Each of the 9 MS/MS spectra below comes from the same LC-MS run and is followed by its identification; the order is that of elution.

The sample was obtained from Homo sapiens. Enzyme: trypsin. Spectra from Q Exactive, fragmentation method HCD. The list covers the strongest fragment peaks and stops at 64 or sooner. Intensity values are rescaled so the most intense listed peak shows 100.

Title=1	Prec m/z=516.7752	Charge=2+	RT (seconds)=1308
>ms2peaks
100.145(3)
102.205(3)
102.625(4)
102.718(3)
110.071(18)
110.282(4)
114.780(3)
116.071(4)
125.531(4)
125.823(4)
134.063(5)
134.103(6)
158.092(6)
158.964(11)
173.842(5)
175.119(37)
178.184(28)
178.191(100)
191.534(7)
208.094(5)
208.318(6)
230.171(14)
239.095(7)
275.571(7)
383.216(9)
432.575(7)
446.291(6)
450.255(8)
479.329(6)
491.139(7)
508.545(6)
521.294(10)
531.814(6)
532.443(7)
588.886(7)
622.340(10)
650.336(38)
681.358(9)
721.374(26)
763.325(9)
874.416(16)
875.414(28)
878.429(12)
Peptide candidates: {"(tmt)-GYAEAHR": "90%"}
Matched peaks: 110.071 (immonium H), 158.092 (y1-17), 175.119 (y1), 230.171 (whole tag), 383.216 (y3), 450.255 (b2), 521.294 (b3), 622.340 (a4), 650.336 (b4), 721.374 (b5)

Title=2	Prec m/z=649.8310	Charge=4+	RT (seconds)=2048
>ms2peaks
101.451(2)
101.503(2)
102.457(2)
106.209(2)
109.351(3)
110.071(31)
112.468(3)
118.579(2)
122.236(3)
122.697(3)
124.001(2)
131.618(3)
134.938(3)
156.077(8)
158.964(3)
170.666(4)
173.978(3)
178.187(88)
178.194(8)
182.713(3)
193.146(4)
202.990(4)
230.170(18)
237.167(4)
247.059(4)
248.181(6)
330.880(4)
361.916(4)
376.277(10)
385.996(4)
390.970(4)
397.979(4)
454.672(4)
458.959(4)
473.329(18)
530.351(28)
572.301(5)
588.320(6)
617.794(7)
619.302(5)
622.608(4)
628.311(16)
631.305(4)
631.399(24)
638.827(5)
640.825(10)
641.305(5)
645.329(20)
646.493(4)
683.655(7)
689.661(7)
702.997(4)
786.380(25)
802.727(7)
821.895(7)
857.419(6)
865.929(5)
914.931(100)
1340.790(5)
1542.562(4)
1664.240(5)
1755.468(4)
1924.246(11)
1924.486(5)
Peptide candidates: {"(tmt)-AEGTVNEGRPESDAADHTGPK(tmt)": "99%"}
Matched peaks: 110.071 (immonium H), 230.170 (whole tag), 237.167 (y2^2), 376.277 (y1), 473.329 (y2), 530.351 (y3), 572.301 (b9^2), 588.320 (b4), 631.399 (y4), 645.329 (precursor-18^4), 689.661 (b18^3), 786.380 (b13^2), 821.895 (b14^2), 857.419 (b15^2), 914.931 (b16^2)

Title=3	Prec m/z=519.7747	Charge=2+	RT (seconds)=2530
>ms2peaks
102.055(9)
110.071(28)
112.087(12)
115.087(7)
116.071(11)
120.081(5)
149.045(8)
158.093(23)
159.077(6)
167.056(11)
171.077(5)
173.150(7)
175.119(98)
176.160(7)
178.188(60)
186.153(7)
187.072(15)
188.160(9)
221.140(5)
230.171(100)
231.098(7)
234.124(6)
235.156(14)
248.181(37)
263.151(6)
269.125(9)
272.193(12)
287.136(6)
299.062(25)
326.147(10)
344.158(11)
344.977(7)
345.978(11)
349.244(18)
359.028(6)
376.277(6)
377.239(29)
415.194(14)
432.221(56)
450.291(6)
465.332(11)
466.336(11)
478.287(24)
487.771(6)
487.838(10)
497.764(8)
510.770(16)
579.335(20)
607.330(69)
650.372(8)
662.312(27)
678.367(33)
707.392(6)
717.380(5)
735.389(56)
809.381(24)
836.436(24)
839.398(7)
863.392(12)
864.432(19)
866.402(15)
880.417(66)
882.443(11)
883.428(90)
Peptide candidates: {"(tmt)-FTEAGER": "98%"}
Matched peaks: 102.055 (immonium E), 112.087 (immonium R-17), 120.081 (immonium F), 158.093 (y1-17), 159.077 (GE-28 internal), 175.119 (y1), 187.072 (GE internal), 230.171 (whole tag), 231.098 (TE internal), 287.136 (y2-17), 344.158 (y3-17), 349.244 (a1), 377.239 (b1), 415.194 (y4-17), 432.221 (y4), 450.291 (a2), 478.287 (b2), 510.770 (precursor-18^2), 579.335 (a3), 607.330 (b3), 650.372 (a4), 662.312 (y6), 678.367 (b4), 707.392 (a5), 717.380 (b5-18), 735.389 (b5), 836.436 (a6), 864.432 (b6)

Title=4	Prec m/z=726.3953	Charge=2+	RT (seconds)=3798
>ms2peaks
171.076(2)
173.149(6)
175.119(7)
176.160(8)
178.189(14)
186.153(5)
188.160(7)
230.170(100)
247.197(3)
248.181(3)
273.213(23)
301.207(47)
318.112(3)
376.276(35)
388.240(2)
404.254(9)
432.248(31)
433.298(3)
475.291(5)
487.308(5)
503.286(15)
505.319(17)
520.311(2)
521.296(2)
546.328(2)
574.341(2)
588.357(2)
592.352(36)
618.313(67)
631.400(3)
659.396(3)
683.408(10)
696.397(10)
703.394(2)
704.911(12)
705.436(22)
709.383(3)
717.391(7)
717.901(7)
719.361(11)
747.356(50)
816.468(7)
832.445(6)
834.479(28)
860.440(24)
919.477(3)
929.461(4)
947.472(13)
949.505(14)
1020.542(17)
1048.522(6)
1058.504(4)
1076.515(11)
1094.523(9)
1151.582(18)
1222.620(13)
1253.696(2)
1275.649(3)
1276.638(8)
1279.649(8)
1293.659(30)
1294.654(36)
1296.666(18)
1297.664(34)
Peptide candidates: {"(tmt)-AMADELSEK(tmt)": "99%"}
Matched peaks: 230.170 (whole tag), 273.213 (a1), 301.207 (b1), 318.112 (MAD internal), 376.276 (y1), 404.254 (a2), 432.248 (b2), 475.291 (a3), 487.308 (y2-18), 503.286 (b3), 505.319 (y2), 574.341 (y3-18), 592.352 (y3), 618.313 (b4), 705.436 (y4), 717.391 (precursor-18^2), 719.361 (a5), 747.356 (b5), 816.468 (y5-18), 832.445 (a6), 834.479 (y5), 860.440 (b6), 919.477 (a7), 929.461 (b7-18), 947.472 (b7), 949.505 (y6), 1020.542 (y7), 1048.522 (a8), 1058.504 (b8-18), 1076.515 (b8), 1151.582 (y8)

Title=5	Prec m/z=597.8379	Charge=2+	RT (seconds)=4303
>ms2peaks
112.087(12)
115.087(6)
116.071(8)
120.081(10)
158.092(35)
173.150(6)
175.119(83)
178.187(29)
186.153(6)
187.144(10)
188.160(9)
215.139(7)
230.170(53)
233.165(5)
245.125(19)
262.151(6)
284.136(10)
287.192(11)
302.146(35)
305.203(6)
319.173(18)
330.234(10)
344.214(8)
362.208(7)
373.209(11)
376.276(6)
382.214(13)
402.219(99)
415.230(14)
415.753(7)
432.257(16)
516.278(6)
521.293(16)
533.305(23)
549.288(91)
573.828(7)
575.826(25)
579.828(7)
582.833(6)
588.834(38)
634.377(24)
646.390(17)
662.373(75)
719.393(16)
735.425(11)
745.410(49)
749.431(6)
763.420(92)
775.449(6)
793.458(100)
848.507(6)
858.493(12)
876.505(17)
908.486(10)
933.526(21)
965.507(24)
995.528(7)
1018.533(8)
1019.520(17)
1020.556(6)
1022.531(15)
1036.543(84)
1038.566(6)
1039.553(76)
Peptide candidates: {"(tmt)-GDFITIGSR": "99%"}
Matched peaks: 112.087 (immonium R-17), 120.081 (immonium F), 158.092 (y1-17), 175.119 (y1), 187.144 (IT-28 internal), 215.139 (IT internal), 230.170 (whole tag), 245.125 (y2-17), 262.151 (y2), 287.192 (b1), 302.146 (y3-17), 319.173 (y3), 362.208 (FIT internal), 402.219 (b2), 415.230 (y4-17), 432.257 (y4), 516.278 (y5-17), 521.293 (a3), 533.305 (y5), 549.288 (b3), 588.834 (precursor-18^2), 634.377 (a4), 646.390 (y6), 662.373 (b4), 735.425 (a5), 745.410 (b5-18), 763.420 (b5), 775.449 (y7-18), 793.458 (y7), 848.507 (a6), 858.493 (b6-18), 876.505 (b6), 908.486 (y8), 933.526 (b7), 1020.556 (b8)

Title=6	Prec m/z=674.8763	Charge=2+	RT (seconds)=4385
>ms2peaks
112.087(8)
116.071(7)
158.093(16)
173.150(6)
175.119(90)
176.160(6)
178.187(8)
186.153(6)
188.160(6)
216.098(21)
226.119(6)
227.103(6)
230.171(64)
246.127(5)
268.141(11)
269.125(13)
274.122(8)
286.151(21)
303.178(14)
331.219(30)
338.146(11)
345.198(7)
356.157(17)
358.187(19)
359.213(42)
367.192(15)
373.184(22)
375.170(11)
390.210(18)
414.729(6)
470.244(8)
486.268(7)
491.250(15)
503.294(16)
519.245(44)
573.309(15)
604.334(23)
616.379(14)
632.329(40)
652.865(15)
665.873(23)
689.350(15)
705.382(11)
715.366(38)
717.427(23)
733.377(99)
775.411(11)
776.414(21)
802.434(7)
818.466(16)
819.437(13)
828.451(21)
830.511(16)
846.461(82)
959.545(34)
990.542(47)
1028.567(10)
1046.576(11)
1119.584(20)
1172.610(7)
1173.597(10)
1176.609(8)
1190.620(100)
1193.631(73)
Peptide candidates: {"(tmt)-EC(cam)LTLLSQR": "99%"}
Matched peaks: 112.087 (immonium R-17), 158.093 (y1-17), 175.119 (y1), 216.098 (SQ internal), 230.171 (whole tag), 246.127 (C(cam)L-28 internal), 274.122 (C(cam)L internal), 286.151 (y2-17), 303.178 (y2), 331.219 (a1), 359.213 (b1), 373.184 (y3-17), 375.170 (C(cam)LT internal), 390.210 (y3), 486.268 (y4-17), 491.250 (a2), 503.294 (y4), 519.245 (b2), 604.334 (a3), 616.379 (y5), 632.329 (b3), 665.873 (precursor-18^2), 705.382 (a4), 715.366 (b4-18), 717.427 (y6), 733.377 (b4), 818.466 (a5), 828.451 (b5-18), 830.511 (y7), 846.461 (b5), 959.545 (b6), 990.542 (y8), 1028.567 (b7-18), 1046.576 (b7)

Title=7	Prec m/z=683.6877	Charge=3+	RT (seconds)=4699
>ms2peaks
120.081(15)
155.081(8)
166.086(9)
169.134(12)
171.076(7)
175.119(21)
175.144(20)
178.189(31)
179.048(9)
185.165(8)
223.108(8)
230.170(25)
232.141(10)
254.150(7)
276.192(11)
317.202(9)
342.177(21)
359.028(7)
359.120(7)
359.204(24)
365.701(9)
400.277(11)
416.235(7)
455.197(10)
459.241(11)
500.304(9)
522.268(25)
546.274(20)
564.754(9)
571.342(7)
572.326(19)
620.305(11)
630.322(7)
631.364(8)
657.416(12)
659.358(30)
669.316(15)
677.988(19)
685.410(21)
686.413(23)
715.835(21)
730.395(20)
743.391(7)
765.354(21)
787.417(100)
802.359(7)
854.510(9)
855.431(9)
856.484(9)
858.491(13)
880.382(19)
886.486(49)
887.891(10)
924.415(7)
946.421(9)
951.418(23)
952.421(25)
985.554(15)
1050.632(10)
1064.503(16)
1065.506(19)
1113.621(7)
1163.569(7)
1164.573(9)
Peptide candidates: {"(tmt)-NDSLAGVVIADNEYPSR": "99%"}
Matched peaks: 175.119 (y1), 230.170 (whole tag), 342.177 (y3-17), 359.120 (DNE internal), 359.204 (y3), 459.241 (b2), 522.268 (y4), 546.274 (b3), 631.364 (a4), 659.358 (b4), 730.395 (b5), 743.391 (y14-18^2), 765.354 (y6), 787.417 (b6), 858.491 (a7), 880.382 (y7), 886.486 (b7), 951.418 (y8), 952.421 (y8 13C), 985.554 (b8), 1064.503 (y9), 1065.506 (y9 13C), 1163.569 (y10), 1164.573 (y10 13C)

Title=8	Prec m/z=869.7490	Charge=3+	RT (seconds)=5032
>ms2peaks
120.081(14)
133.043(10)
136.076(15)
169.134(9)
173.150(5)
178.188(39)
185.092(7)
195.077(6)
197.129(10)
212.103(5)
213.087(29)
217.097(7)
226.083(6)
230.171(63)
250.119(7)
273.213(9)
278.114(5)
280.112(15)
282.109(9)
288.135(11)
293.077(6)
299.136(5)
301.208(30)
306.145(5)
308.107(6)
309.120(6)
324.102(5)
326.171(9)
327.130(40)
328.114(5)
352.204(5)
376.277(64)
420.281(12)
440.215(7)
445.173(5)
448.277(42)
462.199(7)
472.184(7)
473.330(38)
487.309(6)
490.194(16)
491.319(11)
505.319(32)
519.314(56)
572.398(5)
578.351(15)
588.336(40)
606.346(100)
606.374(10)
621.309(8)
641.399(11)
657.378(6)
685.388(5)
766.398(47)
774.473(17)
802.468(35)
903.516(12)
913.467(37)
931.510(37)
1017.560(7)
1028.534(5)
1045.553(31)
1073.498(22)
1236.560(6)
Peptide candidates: {"(tmt)-AFASPVENPDNYC(cam)FC(cam)TEK(tmt)": "99%"}
Matched peaks: 120.081 (immonium F), 133.043 (immonium C(cam)), 136.076 (immonium Y), 169.134 (PV-28 internal), 185.092 (SP internal), 197.129 (PV internal), 212.103 (NP internal), 213.087 (PD internal), 230.171 (whole tag), 250.119 (NY-28 internal), 273.213 (a1), 278.114 (NY internal), 280.112 (C(cam)F-28 internal), 288.135 (FAS-18 internal), 301.208 (b1), 306.145 (FAS internal), 308.107 (C(cam)F internal), 324.102 (YC(cam) internal), 326.171 (PVE internal), 327.130 (NPD internal), 376.277 (y1), 420.281 (a2), 440.215 (PVEN internal), 448.277 (b2), 487.309 (y2-18), 490.194 (PDNY internal), 491.319 (a3), 505.319 (y2), 519.314 (b3), 578.351 (a4), 588.336 (b4-18), 606.346 (b4), 685.388 (b5-18), 766.398 (y4), 774.473 (a6), 802.468 (b6), 903.516 (a7), 913.467 (y5), 931.510 (b7), 1017.560 (a8), 1028.534 (b8-17), 1045.553 (b8), 1073.498 (y6), 1236.560 (y7)

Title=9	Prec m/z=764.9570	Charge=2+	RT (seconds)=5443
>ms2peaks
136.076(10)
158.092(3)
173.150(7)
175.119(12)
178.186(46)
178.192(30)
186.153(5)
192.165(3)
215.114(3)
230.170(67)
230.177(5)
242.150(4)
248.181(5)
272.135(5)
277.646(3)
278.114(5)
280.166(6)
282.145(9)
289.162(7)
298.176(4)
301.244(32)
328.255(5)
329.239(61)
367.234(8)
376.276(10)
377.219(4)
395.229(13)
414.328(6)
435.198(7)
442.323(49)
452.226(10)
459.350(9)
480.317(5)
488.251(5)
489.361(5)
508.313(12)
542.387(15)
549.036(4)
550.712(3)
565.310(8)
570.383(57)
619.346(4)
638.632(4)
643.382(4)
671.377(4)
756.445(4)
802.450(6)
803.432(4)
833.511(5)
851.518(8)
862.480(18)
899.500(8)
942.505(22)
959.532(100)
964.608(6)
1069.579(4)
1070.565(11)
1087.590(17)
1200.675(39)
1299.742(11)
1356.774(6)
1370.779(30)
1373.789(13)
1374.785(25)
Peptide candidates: {"(tmt)-VLQPPSILYGGR": "99%"}
Matched peaks: 136.076 (immonium Y), 158.092 (y1-17), 175.119 (y1), 215.114 (y2-17), 230.170 (whole tag), 242.150 (LQ internal), 272.135 (y3-17), 278.114 (YGG internal), 280.166 (PSI-18 internal), 282.145 (PPS internal), 289.162 (y3), 298.176 (PSI internal), 301.244 (a1), 329.239 (b1), 395.229 (PPSI internal), 414.328 (a2), 435.198 (y4-17), 442.323 (b2), 452.226 (y4), 508.313 (PPSIL internal), 542.387 (a3), 565.310 (y5), 570.383 (b3), 671.377 (PPSILY internal), 756.445 (precursor-17^2), 833.511 (b6-18), 851.518 (b6), 862.480 (y8), 942.505 (y9-17), 959.532 (y9), 964.608 (b7), 1069.579 (y10-18), 1070.565 (y10-17), 1087.590 (y10), 1200.675 (y11)